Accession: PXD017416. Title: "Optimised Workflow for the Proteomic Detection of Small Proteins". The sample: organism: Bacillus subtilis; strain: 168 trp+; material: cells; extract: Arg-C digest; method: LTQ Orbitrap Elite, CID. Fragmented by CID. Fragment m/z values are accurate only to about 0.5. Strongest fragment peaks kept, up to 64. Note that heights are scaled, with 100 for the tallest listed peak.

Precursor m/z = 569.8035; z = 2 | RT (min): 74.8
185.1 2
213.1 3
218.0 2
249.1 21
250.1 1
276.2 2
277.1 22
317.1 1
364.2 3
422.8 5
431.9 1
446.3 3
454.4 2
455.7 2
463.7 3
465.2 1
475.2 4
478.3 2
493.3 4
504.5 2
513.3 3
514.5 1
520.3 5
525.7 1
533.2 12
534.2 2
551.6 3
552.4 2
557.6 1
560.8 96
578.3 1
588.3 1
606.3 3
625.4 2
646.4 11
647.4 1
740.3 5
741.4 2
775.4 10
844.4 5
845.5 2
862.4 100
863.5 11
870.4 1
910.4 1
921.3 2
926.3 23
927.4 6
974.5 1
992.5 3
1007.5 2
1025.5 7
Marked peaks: 862.4 is y8 | 560.8 is p-H2O²⁺ | 277.1 is b2 | 249.1 is a2 | 533.2 is y5 | 646.4 is y6 | 863.5 is y8 isotope | 775.4 is y7 | 1025.5 is y9 | 422.8 is y8-H2O²⁺ | 844.4 is y8-H2O | 493.3 is b4 | 475.2 is b4-H2O | 606.3 is b5 | 364.2 is b3 | 446.3 is y4 | 992.5 is b9 | 513.3 is y9²⁺ | 1007.5 is y9-H2O | 534.2 is y5 isotope | 317.1 is y3 | 647.4 is y6 isotope
Leading candidate: IYSEISEVAK - near certain
Modified residues: none; Elemental formula: C51H83N11O18; Monoisotopic mass: 1137.5918 Da; Mass error: +0.6 ppm; Matched intensity: 79%; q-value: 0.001; Order taken from the database: V8-A9